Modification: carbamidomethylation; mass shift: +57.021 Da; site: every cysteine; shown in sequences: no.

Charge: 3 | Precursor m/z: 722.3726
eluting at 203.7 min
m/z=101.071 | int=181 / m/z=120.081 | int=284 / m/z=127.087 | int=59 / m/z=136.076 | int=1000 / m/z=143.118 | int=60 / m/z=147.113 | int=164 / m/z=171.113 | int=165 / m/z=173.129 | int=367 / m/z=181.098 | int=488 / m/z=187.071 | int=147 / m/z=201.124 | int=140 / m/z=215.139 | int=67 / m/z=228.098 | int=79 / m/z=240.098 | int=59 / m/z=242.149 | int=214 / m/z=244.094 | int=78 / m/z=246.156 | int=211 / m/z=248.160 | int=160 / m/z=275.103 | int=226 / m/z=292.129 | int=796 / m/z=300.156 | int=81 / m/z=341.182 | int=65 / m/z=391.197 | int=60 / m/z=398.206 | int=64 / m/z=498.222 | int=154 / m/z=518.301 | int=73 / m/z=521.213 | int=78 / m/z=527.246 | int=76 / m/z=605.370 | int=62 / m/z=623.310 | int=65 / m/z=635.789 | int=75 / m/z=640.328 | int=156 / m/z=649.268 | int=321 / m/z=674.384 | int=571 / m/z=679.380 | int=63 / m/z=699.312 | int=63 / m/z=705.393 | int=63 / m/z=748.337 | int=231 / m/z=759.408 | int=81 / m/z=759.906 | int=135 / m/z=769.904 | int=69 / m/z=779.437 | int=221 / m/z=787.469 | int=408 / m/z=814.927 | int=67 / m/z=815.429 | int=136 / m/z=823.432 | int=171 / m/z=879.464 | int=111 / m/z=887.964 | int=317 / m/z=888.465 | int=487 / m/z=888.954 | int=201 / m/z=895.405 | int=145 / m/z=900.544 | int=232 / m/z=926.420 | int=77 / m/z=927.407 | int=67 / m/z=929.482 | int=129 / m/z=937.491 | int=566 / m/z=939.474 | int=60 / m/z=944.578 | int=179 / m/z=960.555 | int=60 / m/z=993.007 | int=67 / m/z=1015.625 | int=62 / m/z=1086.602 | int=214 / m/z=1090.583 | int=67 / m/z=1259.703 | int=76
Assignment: YQVEQCVNEASIIIRNTK
ID confidence: 0.99
Lower-ranked matches: none
Modified residues: only the fixed ones
Calculated monoisotopic mass: 2164.0947 Da
Precursor error: +0.6 ppm
Matched intensity: 41%
Bond coverage: 9 of 17
Taxon: Homo sapiens
Precursor neutral mass: 2164.096 Da
Residues whose order the peaks leave open: Y1-Q2, C6-E9, S11-I14, R15-N16
Interpreted peaks:
m/z=101.071 | int=181 | assignment=Q immonium / m/z=120.081 | int=284 | assignment=? / m/z=127.087 | int=59 | assignment=? / m/z=136.076 | int=1000 | assignment=Y immonium / m/z=143.118 | int=60 | assignment=? / m/z=147.113 | int=164 | assignment=y1 / m/z=171.113 | int=165 | assignment=? / m/z=173.129 | int=367 | assignment=? / m/z=181.098 | int=488 | assignment=? / m/z=187.071 | int=147 | assignment=? / m/z=201.124 | int=140 | assignment=? / m/z=215.139 | int=67 | assignment=? / m/z=228.098 | int=79 | assignment=? / m/z=240.098 | int=59 | assignment=? / m/z=242.149 | int=214 | assignment=? / m/z=244.094 | int=78 | assignment=? / m/z=246.156 | int=211 | assignment=? / m/z=248.160 | int=160 | assignment=y2 / m/z=275.103 | int=226 | assignment=b2-NH3 / m/z=292.129 | int=796 | assignment=b2 / m/z=300.156 | int=81 | assignment=? / m/z=341.182 | int=65 | assignment=? / m/z=391.197 | int=60 | assignment=b3 / m/z=398.206 | int=64 | assignment=? / m/z=498.222 | int=154 | assignment=? / m/z=518.301 | int=73 | assignment=y4 / m/z=521.213 | int=78 | assignment=? / m/z=527.246 | int=76 | assignment=? / m/z=605.370 | int=62 | assignment=? / m/z=623.310 | int=65 | assignment=? / m/z=635.789 | int=75 | assignment=? / m/z=640.328 | int=156 | assignment=? / m/z=649.268 | int=321 | assignment=? / m/z=674.384 | int=571 | assignment=? / m/z=679.380 | int=63 | assignment=? / m/z=699.312 | int=63 | assignment=? / m/z=705.393 | int=63 | assignment=? / m/z=748.337 | int=231 | assignment=? / m/z=759.408 | int=81 | assignment=y13++ / m/z=759.906 | int=135 | assignment=y13++ isotope / m/z=769.904 | int=69 | assignment=? / m/z=779.437 | int=221 | assignment=? / m/z=787.469 | int=408 | assignment=? / m/z=814.927 | int=67 | assignment=y14-NH3++ / m/z=815.429 | int=136 | assignment=? / m/z=823.432 | int=171 | assignment=y14++ / m/z=879.464 | int=111 | assignment=? / m/z=887.964 | int=317 | assignment=y15++ / m/z=888.465 | int=487 | assignment=y15++ isotope / m/z=888.954 | int=201 | assignment=? / m/z=895.405 | int=145 | assignment=? / m/z=900.544 | int=232 | assignment=? / m/z=926.420 | int=77 | assignment=? / m/z=927.407 | int=67 | assignment=? / m/z=929.482 | int=129 | assignment=? / m/z=937.491 | int=566 | assignment=y16++ / m/z=939.474 | int=60 | assignment=? / m/z=944.578 | int=179 | assignment=y8 / m/z=960.555 | int=60 | assignment=? / m/z=993.007 | int=67 | assignment=y17-NH3++ / m/z=1015.625 | int=62 | assignment=y9 / m/z=1086.602 | int=214 | assignment=? / m/z=1090.583 | int=67 | assignment=? / m/z=1259.703 | int=76 | assignment=?

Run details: Derived from Homo sapiens. Recorded for this sample: material: colorectal tissue, microdissected cells (FFPE); clinical group: adenoma. For digestion, trypsin was used. Peptides were fragmented with HCD.